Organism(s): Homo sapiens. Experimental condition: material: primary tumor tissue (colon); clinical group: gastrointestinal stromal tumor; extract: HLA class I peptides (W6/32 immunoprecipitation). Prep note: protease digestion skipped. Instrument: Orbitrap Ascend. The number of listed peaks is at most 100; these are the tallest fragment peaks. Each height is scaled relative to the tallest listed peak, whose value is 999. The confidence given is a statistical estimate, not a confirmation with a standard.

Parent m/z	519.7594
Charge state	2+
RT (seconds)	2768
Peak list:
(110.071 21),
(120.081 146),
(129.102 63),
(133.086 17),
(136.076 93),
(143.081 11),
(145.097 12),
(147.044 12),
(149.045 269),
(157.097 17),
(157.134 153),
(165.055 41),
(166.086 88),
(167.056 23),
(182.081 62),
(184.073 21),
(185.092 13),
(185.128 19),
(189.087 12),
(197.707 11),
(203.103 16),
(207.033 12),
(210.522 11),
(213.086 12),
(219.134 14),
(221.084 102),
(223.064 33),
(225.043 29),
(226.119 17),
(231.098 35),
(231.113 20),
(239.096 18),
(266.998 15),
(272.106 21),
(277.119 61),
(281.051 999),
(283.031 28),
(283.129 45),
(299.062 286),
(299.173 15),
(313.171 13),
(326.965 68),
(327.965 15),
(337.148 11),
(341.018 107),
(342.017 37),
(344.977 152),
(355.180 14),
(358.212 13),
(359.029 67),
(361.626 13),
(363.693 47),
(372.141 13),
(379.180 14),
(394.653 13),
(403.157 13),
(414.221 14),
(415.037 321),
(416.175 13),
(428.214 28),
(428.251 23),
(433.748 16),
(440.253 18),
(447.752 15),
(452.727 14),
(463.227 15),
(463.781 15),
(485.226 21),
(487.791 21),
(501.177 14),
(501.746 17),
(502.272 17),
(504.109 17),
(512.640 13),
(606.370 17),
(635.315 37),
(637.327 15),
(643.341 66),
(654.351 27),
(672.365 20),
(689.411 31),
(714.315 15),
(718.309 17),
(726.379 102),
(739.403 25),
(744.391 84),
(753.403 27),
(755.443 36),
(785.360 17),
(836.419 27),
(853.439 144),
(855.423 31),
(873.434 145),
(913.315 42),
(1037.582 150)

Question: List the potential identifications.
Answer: KIDASQTEF
Match probability: 95%

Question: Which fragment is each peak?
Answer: 166.086 = y1, 428.251 = b4, 643.341 = b6, 744.391 = b7, 873.434 = b8, 277.119 = y2-H2O, 313.171 = b6-H2O^2, 726.379 = b7-H2O, 363.693 = b7-H2O^2, 855.423 = b8-H2O, 428.214 = b8-H2O^2, 120.081 = imm F